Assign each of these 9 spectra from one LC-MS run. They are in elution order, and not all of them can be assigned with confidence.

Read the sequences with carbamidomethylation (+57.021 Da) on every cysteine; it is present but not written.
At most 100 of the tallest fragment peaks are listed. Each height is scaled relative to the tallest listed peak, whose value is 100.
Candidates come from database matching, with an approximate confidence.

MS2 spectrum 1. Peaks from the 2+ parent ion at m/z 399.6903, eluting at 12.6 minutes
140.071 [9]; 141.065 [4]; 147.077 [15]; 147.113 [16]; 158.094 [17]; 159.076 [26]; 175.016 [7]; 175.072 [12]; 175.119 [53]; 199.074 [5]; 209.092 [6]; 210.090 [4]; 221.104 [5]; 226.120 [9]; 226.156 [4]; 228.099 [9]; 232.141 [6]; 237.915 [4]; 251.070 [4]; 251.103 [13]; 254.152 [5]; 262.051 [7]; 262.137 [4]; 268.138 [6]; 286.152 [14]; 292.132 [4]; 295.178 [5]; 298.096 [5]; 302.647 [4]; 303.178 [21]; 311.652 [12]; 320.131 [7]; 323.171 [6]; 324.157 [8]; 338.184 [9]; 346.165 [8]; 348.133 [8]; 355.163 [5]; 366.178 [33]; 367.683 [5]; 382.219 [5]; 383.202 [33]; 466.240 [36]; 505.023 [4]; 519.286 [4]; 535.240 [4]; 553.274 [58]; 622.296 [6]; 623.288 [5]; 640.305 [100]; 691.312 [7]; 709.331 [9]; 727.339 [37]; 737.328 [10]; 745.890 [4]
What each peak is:
- 141.065: b2-H2O
- 147.077: int SS-CO
- 158.094: y1-NH3
- 159.076: b2
- 175.072: int SS
- 175.119: y1
- 228.099: b3-H2O
- 251.103: int SY
- 268.138: y4-H2O²⁺
- 286.152: y2-NH3
- 303.178: y2
- 311.652: y5-H2O²⁺
- 466.240: y3
- 553.274: y4
- 622.296: y5-H2O
- 640.305: y5
- 709.331: y6-H2O
- 727.339: y6
Sequence: ASSSYQR
Confidence: 99%
Molecular formula: C32H51N11O13 | Mass error: -0.9 ppm | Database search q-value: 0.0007 | Species: Mus musculus

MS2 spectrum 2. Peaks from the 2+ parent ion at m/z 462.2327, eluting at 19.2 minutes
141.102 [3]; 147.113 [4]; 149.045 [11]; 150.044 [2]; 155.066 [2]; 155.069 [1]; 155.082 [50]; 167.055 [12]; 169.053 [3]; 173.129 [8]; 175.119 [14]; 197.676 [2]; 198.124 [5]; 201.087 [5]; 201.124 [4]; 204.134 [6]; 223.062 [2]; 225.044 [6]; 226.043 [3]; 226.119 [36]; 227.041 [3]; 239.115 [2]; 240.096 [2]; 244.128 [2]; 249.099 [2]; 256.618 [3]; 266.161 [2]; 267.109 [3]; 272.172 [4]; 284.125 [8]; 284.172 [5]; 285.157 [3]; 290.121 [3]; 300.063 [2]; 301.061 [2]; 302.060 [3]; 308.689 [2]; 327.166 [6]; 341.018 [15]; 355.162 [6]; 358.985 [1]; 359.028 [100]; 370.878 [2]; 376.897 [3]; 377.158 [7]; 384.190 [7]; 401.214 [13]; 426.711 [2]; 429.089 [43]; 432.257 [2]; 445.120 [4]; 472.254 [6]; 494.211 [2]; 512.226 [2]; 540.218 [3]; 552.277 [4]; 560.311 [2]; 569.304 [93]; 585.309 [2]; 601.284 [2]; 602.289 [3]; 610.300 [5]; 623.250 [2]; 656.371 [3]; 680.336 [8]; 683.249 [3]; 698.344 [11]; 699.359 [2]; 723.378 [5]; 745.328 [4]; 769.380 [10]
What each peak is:
- 155.082: b2
- 175.119: y1
- 198.124: a3
- 201.087: int AE
- 226.119: b3
- 285.157: y5²⁺
- 327.166: a4
- 355.162: b4
- 384.190: y3-NH3
- 401.214: y3
- 472.254: y4
- 552.277: y5-NH3
- 569.304: y5
- 602.289: b7-H2O
- 680.336: y6-H2O
- 698.344: y6
- 769.380: y7
Sequence: [+26.0157]-AGAEPAPER
Confidence: 85%
Runners-up: other (confidence 15%)
Mass error: +0.0 ppm | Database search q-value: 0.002

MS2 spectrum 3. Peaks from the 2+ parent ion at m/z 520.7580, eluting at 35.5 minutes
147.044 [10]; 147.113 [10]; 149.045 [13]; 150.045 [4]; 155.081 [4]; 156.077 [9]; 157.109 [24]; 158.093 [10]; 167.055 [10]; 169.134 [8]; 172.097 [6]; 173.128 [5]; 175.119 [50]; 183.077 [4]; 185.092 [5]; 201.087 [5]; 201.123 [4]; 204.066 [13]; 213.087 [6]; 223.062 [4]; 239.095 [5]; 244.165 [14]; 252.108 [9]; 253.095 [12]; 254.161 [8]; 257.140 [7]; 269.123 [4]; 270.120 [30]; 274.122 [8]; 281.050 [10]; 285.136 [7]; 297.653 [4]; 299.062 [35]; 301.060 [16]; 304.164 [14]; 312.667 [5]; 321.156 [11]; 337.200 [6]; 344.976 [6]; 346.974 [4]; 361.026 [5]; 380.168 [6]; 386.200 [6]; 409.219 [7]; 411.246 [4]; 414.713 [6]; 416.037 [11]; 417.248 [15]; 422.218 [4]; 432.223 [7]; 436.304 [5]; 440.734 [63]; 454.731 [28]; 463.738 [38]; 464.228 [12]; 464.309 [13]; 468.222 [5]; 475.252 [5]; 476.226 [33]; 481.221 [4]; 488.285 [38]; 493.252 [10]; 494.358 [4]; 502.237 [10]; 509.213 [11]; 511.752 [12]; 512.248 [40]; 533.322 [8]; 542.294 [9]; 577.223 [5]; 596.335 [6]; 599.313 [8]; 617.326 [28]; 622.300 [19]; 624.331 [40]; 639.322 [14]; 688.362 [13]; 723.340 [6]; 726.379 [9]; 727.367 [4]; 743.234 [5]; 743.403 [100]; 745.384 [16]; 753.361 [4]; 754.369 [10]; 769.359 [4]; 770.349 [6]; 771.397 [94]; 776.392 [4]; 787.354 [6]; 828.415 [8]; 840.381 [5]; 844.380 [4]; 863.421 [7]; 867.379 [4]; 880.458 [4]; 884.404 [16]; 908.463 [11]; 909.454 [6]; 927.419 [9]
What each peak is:
- 252.108: y2-H2O
- 253.095: y2-NH3
- 254.161: b2
- 270.120: y2
- 312.667: b5²⁺
- 386.200: b6²⁺
- 454.731: b7²⁺
- 511.752: precursor-H2O²⁺
- 512.248: precursor-NH3²⁺
- 577.223: y4
- 596.335: a5
- 624.331: b5
- 743.403: a6
- 754.369: b6-NH3
- 771.397: b6
- 787.354: y6
- 867.379: y7-NH3
- 880.458: a7
- 884.404: y7
- 908.463: b7
Sequence: RPPLCFHN
Confidence: 98%
Molecular formula: C46H69N15O11S | Mass error: -0.7 ppm | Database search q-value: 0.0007 | Species: Mus musculus | Cleavage: one end was not made by the enzyme

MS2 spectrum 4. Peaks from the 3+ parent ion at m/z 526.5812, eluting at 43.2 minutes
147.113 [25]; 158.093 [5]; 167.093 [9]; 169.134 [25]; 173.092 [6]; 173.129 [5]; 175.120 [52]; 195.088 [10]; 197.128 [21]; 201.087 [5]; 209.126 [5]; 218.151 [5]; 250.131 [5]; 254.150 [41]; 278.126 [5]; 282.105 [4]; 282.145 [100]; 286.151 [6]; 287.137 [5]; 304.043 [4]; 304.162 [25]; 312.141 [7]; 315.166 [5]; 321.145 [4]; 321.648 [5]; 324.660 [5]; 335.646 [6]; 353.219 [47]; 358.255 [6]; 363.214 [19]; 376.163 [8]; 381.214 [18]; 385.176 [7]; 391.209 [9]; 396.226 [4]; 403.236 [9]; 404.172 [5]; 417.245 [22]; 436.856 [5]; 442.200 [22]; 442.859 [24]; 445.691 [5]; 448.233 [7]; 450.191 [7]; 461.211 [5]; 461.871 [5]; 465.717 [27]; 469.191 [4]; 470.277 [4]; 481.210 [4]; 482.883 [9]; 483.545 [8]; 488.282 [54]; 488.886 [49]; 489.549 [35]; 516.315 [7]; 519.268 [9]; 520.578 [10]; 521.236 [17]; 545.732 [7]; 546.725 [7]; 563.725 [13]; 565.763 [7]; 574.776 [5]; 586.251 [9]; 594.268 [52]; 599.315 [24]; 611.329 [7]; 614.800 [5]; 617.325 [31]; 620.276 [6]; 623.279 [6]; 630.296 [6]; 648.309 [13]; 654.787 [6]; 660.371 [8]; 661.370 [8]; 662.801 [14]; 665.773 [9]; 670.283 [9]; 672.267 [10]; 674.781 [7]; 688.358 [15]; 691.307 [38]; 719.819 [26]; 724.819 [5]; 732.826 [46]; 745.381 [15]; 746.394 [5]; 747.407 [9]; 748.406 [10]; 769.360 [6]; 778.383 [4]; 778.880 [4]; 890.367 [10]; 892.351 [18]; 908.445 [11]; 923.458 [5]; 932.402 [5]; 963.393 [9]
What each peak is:
- 158.093: y1-NH3
- 175.120: y1
- 324.660: y5²⁺
- 448.233: y3
- 461.211: y8²⁺
- 465.717: b8²⁺
- 488.886: y12³⁺
- 519.268: y4
- 520.578: precursor-H2O³⁺
- 521.236: b9-H2O²⁺
- 565.763: b10²⁺
- 630.296: y5-H2O
- 648.309: y5
- 732.826: y12²⁺
Sequence: IKETYGDTEAICR and a sodium ion in place of a proton (+21.982 Da), position not fixed by the fragments
Confidence: 90%
Species: Mus musculus

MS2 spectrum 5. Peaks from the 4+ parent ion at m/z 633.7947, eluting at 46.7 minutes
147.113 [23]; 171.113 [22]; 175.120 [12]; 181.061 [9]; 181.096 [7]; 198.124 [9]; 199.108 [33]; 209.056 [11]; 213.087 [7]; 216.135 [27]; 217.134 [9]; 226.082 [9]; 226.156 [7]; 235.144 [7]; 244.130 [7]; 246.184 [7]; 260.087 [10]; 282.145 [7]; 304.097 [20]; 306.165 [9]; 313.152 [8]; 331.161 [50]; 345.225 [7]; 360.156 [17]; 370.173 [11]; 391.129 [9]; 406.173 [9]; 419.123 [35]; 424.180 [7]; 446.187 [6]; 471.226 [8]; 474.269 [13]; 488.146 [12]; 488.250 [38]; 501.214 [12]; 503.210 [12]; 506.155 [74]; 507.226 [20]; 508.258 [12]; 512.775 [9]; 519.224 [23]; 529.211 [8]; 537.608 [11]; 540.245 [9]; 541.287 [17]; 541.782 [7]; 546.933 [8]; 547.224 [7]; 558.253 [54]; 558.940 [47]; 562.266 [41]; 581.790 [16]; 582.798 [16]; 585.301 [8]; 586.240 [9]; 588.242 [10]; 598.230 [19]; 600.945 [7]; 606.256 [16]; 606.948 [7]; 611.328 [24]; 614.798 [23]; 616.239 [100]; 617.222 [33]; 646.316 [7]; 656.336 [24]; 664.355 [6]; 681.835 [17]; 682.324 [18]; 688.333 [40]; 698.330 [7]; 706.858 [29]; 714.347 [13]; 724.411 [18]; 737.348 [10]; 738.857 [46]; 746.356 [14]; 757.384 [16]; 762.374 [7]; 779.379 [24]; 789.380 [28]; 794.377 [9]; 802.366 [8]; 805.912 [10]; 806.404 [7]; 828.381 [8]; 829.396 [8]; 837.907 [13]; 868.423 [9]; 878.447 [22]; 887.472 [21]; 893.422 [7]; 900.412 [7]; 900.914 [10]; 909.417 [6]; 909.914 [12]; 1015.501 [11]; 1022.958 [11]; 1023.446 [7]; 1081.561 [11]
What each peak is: none made
Sequence: none found

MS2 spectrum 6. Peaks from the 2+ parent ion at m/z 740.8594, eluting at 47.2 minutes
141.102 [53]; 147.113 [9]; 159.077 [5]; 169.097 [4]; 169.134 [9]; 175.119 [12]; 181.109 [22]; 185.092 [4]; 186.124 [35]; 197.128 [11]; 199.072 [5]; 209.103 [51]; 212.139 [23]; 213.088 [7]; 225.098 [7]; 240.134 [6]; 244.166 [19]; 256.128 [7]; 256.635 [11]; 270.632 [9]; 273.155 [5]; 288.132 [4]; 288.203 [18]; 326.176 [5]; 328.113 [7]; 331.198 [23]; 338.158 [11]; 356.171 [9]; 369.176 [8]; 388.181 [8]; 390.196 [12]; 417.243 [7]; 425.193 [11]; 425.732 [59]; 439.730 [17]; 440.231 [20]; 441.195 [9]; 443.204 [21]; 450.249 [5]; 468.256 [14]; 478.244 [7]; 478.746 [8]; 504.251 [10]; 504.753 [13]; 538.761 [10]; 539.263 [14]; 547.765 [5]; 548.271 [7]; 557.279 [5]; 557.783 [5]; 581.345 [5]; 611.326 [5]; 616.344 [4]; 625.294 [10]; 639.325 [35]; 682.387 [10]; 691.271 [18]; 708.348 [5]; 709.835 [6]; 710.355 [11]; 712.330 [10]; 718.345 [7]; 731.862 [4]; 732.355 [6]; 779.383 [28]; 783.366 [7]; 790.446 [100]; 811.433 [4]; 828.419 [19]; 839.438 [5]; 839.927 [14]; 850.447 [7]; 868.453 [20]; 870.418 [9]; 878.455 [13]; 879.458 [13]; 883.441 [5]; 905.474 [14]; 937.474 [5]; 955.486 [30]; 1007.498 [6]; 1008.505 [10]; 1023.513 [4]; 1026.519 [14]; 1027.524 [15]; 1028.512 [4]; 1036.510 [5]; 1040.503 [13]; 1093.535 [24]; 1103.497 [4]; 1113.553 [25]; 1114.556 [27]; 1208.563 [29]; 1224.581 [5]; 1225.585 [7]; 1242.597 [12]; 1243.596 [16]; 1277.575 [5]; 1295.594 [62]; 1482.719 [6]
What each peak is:
- 169.097: b2-NH3
- 175.119: y1
- 186.124: b2
- 256.128: b3-NH3
- 273.155: b3
- 288.203: y2
- 388.181: b4
- 417.243: y3
- 538.761: y9-NH3²⁺
- 691.271: b7
- 790.446: y6
- 905.474: y7
- 1036.510: y8
- 1093.535: y9
- 1208.563: y10
- 1277.575: y11-H2O
- 1295.594: y11
Sequence: GKSDGMDPYIELR
Confidence: 99%
Molecular formula: C63H101N17O22S | Mass error: +1.0 ppm | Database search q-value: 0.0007 | Species: Mus musculus | Cleavage: one end was not made by the enzyme

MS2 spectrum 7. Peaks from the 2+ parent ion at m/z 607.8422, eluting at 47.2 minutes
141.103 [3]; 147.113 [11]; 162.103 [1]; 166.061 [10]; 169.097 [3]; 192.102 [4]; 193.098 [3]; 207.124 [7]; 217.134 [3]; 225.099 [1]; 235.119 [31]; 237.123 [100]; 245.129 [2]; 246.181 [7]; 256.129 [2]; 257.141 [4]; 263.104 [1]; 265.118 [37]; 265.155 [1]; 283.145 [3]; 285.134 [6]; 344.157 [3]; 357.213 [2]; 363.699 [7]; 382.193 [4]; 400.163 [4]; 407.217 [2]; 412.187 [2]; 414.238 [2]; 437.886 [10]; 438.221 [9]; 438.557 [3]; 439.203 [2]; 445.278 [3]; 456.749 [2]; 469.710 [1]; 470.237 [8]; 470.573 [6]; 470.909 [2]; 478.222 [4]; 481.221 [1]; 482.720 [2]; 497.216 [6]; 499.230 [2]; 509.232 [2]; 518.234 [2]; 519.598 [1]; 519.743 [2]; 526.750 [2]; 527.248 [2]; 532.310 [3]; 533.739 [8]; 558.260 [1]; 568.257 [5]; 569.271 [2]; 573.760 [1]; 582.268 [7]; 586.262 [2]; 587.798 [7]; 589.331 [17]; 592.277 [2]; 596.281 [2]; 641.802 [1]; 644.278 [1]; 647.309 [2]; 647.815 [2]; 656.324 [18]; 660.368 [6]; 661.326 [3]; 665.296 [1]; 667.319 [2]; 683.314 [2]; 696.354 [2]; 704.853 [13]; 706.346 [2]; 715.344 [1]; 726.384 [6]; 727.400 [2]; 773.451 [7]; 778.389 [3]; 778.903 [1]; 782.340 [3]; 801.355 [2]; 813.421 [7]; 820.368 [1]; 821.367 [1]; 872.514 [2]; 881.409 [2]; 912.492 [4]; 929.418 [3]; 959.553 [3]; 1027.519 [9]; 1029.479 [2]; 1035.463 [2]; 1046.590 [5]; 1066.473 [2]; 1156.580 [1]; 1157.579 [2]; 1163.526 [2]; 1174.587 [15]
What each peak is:
- 141.103: a2
- 169.097: b2
- 256.129: b3
- 589.331: y5
- 660.368: y6
- 773.451: y7
- 872.514: y8
- 959.553: y9
- 1046.590: y10
Sequence: APSSVIAATELR
Confidence: 60%
Runners-up: other (confidence 40%)

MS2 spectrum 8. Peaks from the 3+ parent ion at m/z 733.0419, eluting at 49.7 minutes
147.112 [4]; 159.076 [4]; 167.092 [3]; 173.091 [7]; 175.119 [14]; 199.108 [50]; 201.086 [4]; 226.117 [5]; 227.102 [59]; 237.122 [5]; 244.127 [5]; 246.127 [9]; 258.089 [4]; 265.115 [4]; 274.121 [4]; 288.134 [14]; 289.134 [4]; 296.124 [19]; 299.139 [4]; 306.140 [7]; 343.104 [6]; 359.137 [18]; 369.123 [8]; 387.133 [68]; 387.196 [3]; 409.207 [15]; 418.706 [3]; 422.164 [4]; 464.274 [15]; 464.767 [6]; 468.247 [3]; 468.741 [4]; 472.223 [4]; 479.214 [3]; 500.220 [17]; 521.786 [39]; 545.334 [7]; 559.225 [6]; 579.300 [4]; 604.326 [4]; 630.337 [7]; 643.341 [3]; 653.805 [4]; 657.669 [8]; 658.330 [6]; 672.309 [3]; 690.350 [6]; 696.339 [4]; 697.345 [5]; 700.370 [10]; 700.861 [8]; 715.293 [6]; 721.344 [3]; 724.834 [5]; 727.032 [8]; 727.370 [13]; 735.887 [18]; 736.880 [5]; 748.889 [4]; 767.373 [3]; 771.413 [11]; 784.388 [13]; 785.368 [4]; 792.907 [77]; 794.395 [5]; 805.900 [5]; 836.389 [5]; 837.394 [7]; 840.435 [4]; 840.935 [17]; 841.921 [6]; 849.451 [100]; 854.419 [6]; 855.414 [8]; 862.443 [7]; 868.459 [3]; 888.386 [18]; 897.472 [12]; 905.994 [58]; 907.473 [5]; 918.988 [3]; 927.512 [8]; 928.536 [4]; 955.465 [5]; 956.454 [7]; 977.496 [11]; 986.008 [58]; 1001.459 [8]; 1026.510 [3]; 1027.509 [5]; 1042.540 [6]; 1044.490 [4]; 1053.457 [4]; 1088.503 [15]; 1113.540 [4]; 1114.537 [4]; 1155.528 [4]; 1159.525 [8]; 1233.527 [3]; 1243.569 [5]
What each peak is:
- 175.119: y1
- 199.108: a2
- 227.102: b2
- 244.127: int KD
- 246.127: int CI-CO
- 274.121: int CI
- 359.137: a3
- 369.123: b3-H2O
- 387.133: b3
- 464.274: y8²⁺
- 472.223: a4
- 500.220: b4
- 521.786: y9²⁺
- 545.334: y5
- 579.300: y10²⁺
- 643.341: y11²⁺
- 700.370: y12²⁺
- 727.032: precursor-H2O³⁺
- 727.370: precursor-NH3³⁺
- 735.887: y13²⁺
- 784.388: y14-NH3²⁺
- 792.907: y14²⁺
- 840.935: y15-NH3²⁺
- 849.451: y15²⁺
- 897.472: y16-NH3²⁺
- 905.994: y16²⁺
- 955.465: b17²⁺
- 977.496: y17-NH3²⁺
- 986.008: y17²⁺
Sequence: [+26.0157]-EACIINANKDDRPEGLSLR
Confidence: 90%
Mass error: +3.7 ppm | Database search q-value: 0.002 | Species: Mus musculus

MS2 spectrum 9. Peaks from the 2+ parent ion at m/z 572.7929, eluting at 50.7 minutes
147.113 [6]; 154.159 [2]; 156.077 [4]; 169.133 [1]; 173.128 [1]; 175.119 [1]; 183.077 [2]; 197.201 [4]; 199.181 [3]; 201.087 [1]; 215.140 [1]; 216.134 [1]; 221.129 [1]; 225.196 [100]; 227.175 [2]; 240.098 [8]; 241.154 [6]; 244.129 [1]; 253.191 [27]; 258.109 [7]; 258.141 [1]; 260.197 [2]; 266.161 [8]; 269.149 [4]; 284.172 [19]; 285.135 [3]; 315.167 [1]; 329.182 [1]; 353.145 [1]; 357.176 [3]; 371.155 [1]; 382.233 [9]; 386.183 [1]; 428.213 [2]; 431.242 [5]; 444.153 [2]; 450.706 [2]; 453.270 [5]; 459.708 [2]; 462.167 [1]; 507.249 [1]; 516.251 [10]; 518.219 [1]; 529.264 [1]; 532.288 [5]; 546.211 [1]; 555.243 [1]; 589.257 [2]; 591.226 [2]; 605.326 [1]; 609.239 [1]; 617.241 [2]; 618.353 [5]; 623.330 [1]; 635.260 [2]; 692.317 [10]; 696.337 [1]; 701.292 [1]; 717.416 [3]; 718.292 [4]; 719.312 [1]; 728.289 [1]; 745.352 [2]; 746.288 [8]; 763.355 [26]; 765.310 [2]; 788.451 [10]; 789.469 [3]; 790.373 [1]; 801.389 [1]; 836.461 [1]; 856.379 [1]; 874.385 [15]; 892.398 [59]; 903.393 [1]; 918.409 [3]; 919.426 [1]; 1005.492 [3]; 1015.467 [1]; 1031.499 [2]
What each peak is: none made
Sequence: no reliable match

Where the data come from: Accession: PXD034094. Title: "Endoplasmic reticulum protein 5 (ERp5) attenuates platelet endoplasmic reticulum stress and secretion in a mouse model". Material from Mus musculus was analysed. The study asks how loss of the intracellular protein disulphide isomerase ERp5 (Pdia6) affects platelet ER stress and secretion, using mice with a platelet-specific ERp5 knockout (Pf4Cre+/ERp5fl/fl) and wild-type controls. Platelet lysates and thrombin-activated releasates were profiled by label-free proteomics. Recorded for this sample: genotype: wild type; material: platelet releasate; treatment: thrombin 0.5 U/ml; time: 5 min; sex: male. Protease used: trypsin. MS2 spectra: HCD, acquired on Q Exactive HF.